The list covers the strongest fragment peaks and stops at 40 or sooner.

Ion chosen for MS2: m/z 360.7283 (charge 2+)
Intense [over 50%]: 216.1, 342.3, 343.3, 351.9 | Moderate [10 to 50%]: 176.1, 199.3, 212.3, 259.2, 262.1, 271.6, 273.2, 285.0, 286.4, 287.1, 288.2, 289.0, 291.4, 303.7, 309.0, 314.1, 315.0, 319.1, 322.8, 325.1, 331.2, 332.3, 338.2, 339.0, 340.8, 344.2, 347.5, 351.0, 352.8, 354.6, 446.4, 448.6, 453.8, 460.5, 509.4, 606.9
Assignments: b3 +NPL at 325.1 | y2 or b2 at 212.3 | y5 or b5 at 509.4 | prec-H2O++ at 351.9
Candidate sequences:
1) NPLIAGK(+8.01) 40%
Observed mass: 719.442 Da

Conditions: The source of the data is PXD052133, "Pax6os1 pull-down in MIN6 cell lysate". The sample was prepared from Mus musculus. Conditions of this sample: strain: MIN6; material: cell lysate; treatment: RNA pull-down; bait: Pax6os1 (heavy) mixed with Slc16a1 3' UTR control (light). Proteolytic enzyme: trypsin. Spectra from Orbitrap Fusion, fragmentation method CID. Fragment m/z values are accurate only to about 0.5.